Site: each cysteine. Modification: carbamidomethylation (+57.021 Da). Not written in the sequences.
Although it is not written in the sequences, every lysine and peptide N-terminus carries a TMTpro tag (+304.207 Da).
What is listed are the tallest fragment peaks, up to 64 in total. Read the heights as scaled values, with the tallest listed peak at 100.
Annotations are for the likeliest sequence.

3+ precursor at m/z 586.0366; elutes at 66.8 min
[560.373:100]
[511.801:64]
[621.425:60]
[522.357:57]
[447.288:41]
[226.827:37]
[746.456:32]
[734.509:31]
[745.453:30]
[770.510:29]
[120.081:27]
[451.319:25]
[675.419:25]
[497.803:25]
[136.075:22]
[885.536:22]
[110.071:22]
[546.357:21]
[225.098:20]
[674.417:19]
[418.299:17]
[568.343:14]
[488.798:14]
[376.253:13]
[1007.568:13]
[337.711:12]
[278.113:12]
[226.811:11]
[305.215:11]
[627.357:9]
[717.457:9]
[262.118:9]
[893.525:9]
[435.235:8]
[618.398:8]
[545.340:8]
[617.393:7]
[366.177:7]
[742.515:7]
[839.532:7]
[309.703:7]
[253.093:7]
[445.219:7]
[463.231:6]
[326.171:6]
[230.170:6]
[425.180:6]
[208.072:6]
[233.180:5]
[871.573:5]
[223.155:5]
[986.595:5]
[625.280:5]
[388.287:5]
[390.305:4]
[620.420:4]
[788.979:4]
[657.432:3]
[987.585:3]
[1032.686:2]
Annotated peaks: y1 451.319, y2 522.357, y3 621.425, y4 734.509, y5 871.573, y6 986.595, b1 376.253, b2 447.288, b3 560.373, b4 657.432, b5 770.510, b6 885.536, b7^2 511.801, b8^2 568.343, a5 742.515, internal N[+0.9840]H-28 225.098, internal N[+0.9840]H 253.093, internal PLN[+0.9840] 326.171, internal LN[+0.9840]H 366.177, internal PLN[+0.9840]H 463.231, immonium H 110.071, whole tag 305.215
First choice: AALPLN[+0.9840]HLVAK - 99%
Precursor mass error: -1.4 ppm | Share of listed intensity explained: 55% | Bonds covered: 10 of 10 | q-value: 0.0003 | Observed mass: 1755.088 Da

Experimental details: Protease: trypsin. The instrument was Orbitrap Fusion Lumos.